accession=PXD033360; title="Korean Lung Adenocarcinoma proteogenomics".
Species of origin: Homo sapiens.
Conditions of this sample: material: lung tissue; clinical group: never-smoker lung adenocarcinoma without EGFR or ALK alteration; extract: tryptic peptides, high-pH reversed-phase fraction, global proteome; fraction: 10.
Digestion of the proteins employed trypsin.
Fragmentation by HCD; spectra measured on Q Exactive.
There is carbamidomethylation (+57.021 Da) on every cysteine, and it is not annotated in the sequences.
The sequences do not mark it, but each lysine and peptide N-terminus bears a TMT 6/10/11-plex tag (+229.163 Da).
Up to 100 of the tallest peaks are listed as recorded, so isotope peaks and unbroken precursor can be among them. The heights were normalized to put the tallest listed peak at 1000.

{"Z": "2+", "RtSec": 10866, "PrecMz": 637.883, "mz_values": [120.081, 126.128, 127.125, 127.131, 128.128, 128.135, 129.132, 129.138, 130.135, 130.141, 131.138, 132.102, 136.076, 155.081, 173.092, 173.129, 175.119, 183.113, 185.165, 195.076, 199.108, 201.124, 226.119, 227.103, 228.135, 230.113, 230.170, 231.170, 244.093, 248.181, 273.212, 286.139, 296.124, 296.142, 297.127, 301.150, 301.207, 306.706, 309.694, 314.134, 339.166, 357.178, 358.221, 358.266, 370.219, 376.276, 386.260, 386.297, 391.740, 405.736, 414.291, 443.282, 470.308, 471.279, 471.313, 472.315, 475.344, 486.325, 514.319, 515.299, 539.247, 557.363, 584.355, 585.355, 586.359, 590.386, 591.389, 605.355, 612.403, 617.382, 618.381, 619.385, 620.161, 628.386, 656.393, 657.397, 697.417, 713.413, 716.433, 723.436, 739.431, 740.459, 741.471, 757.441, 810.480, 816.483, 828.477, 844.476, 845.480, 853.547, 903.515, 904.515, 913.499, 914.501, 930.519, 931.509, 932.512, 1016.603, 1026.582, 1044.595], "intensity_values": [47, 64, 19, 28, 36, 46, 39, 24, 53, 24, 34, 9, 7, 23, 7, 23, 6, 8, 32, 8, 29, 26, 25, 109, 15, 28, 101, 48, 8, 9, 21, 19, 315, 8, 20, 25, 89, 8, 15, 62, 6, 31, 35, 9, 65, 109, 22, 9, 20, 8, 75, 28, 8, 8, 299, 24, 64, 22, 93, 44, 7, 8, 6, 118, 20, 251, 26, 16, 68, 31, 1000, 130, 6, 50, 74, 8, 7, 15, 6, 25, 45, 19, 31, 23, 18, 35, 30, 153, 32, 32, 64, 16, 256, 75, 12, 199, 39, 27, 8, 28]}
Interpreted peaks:
y1 +I: 132.102
y2 +V: 231.170
b1 +A: 301.207
b2 +L: 414.291
b3 +G: 471.313
b4 +F: 618.381
b6 +PE: 844.476
b7 +S: 931.509
b8 +L: 1044.595
b5-H2O: 697.417
b7-H2O: 913.499
b8-H2O: 1026.582
a1: 273.212
a2: 386.297
a4: 590.386
a6: 816.483
a7: 903.515
a8: 1016.603
int SL-CO: 173.129
int SL-H2O: 183.113
int PE-CO: 199.108
int SL: 201.124
int PE: 227.103
int PES-H2O: 296.124
int PES: 314.134
immonium F: 120.081
cleaved tag: 230.170
tag reporter: 126.128
tag reporter: 127.125
tag reporter: 127.131
tag reporter: 128.128
tag reporter: 128.135
tag reporter: 129.132
tag reporter: 129.138
tag reporter: 130.135
tag reporter: 130.141
tag reporter: 131.138
int PES-H2O M+1: 297.127
b3 M+1: 472.315
a4 M+1: 591.389
b4 M+1: 619.385
b6 M+1: 845.480
a7 M+1: 904.515
b7-H2O M+1: 914.501
b7 M+1: 932.512
ID: ALGFPESLVI [99%]
PTMs: only the fixed ones; Monoisotopic mass: 1273.7485 Da; Explained intensity: 73%; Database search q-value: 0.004; From protein: UV excision repair protein RAD23 homolog A (RAD23A, P54725); Organism: Homo sapiens; Precursor neutral mass: 1273.751 Da